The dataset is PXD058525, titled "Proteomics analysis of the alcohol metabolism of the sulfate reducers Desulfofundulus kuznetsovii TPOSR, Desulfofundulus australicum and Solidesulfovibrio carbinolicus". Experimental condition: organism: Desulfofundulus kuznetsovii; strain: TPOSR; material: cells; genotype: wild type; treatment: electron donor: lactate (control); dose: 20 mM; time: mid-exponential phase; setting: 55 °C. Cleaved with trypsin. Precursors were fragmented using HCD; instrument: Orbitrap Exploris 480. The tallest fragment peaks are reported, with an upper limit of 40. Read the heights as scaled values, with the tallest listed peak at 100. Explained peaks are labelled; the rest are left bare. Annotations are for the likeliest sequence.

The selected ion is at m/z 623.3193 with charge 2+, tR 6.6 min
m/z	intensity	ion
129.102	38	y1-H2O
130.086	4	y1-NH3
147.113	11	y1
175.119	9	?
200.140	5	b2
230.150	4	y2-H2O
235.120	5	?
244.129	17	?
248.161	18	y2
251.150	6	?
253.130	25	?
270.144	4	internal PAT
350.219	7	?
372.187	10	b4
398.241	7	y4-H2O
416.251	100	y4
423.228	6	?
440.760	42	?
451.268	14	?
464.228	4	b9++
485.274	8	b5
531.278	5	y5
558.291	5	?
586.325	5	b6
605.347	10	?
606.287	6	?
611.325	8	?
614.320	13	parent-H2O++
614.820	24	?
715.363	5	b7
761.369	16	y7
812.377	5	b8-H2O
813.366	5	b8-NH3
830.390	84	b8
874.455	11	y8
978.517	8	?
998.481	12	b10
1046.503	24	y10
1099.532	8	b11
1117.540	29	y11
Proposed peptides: {"KAGDITEDPATK": "high, 99%"}
Modified residues: none | Calculated mass: 1244.6248 Da | Error: -0.6 ppm | Explained intensity: 69% | Precursor neutral mass: 1244.624 Da | Order not fixed by the main ion series: G3-D4